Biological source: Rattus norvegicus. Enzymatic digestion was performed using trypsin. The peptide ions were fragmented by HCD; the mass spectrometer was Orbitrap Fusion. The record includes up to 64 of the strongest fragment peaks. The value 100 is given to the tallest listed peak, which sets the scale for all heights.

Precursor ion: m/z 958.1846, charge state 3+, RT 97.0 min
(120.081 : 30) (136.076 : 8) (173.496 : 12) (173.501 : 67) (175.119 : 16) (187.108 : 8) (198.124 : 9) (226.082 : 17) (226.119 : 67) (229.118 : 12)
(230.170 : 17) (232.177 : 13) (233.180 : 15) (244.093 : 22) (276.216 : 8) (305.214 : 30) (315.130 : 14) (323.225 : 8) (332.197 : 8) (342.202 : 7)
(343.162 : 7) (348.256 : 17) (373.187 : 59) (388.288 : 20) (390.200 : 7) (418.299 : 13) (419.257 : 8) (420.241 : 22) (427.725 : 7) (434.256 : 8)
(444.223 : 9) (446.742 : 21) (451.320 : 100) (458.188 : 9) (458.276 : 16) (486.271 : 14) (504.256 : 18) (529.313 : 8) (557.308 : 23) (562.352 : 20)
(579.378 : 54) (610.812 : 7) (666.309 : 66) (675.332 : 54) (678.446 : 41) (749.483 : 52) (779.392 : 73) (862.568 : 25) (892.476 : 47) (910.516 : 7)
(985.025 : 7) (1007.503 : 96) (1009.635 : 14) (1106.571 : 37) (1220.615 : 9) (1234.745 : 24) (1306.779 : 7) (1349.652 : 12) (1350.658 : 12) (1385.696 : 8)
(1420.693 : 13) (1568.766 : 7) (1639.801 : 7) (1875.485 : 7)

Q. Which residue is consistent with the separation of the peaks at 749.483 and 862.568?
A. A difference of 113.085 is observed; it matches leucine or isoleucine (L/I), residue mass 113.084.

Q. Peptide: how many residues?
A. It contains 20 residues.

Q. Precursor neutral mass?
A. 2871.532 Da, found by subtracting 1.00728 from the m/z and multiplying the difference by 3.

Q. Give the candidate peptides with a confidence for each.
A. [+304.2071]-DMDLIDVNEAFAPQFLAVQK[+304.2071]
Estimated probability: 0.99
Not ruled out: none in contention

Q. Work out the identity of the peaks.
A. 120.081 [F immonium]; 198.124 [internal-PQ-CO]; 226.082 [internal-NE-H2O]; 226.119 [internal-PQ]; 229.118 [internal-DL]; 244.093 [internal-NE]; 305.214 [cleaved tag]; 315.130 [internal-NEA]; 332.197 [internal-FLA]; 342.202 [internal-DLI]; 343.162 [internal-VNE]; 373.187 [internal-PQF]; 420.241 [b1]; 444.223 [internal-FAPQ]; 451.320 [y1]; 458.188 [internal-DVNE]; 486.271 [internal-PQFL]; 557.308 [internal-PQFLA]; 562.352 [y2-NH3]; 579.378 [y2]; 666.309 [b3]; 678.446 [y3]; 749.483 [y4]; 779.392 [b4]; 862.568 [y5]; 892.476 [b5]; 1007.503 [b6]; 1009.635 [y6]; 1106.571 [b7]; 1220.615 [b8]; 1234.745 [y8]; 1349.652 [b9]; 1350.658 [b9 isotope]; 1420.693 [b10]

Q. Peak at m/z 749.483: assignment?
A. The signal at m/z 749.483 is annotated y4: the last 4 residues (AVQK), charge 1+.

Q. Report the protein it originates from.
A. 3-ketoacyl-CoA thiolase, mitochondrial (Acaa2, P13437), residues 313 to 332.

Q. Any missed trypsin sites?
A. None were missed.